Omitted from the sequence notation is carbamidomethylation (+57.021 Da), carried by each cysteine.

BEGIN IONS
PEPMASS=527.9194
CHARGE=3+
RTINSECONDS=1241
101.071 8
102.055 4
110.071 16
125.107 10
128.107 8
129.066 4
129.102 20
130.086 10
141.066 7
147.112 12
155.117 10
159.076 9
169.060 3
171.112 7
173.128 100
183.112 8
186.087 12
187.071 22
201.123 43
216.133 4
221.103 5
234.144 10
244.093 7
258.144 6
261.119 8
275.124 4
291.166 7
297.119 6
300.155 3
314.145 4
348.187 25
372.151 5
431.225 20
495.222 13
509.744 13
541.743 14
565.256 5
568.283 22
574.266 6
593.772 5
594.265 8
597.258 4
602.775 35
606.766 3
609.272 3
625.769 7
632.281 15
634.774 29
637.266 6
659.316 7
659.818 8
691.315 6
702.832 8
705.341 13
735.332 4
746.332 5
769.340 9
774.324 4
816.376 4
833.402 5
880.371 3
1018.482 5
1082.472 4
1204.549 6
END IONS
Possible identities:
- LSIGEGQQHHM(+15.99)GGSK (99%)
Mods: oxidation on M11
Theoretical neutral mass: 1580.7365 Da
Precursor mass error: -0.1 ppm
Matched intensity: 84%
Bonds covered: 10 of 14
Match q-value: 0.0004
Source protein: Fibrinogen gamma chain (Fgg, Q8VCM7)
Observed mass: 1580.736 Da
Explained peaks: 173.128 is a2, 201.123 is b2, 602.775 is y12-CH4SO++, 634.774 is y12++, 348.187 is y4, 568.283 is y6-CH4SO, 187.071 is int(GE), 129.102 is y1-H2O, 431.225 is y5-CH4SO, 110.071 is imm. H, 632.281 is y6, 541.743 is y10++, 495.222 is y5, 509.744 is y10-CH4SO++, 705.341 is y7-CH4SO, 186.087 is int(GQ), 147.112 is y1, 130.086 is y1-NH3, 234.144 is y2, 769.340 is y7, 159.076 is int(GE-CO), 101.071 is imm. Q, 183.112 is b2-H2O, 659.818 is y13-CH4SO++ 13C, 659.316 is y13-CH4SO++, 291.166 is y3, 625.769 is y12-H2O++, 171.112 is int(IG), 244.093 is int(GEG), 1204.549 is y12-CH4SO, 258.144 is int(SIG), 691.315 is y13++, 1018.482 is y10-CH4SO, 372.151 is int(GEGQ), 833.402 is y8-CH4SO, 314.145 is int(GQQ), 216.133 is y2-H2O, 275.124 is int(HH), 597.258 is y11-H2O++, 102.055 is imm. E, 1082.472 is y10, 300.155 is int(IGE), 169.060 is int(GE-H2O), 609.272 is b11-NH3++, 880.371 is y8-NH3

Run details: Organism(s): Mus musculus. Sample conditions: strain: CD1; material: plasma; extract: heparin-bound fraction; health: normal pancreas. For digestion, trypsin was used. For these measurements the instrument was Q Exactive.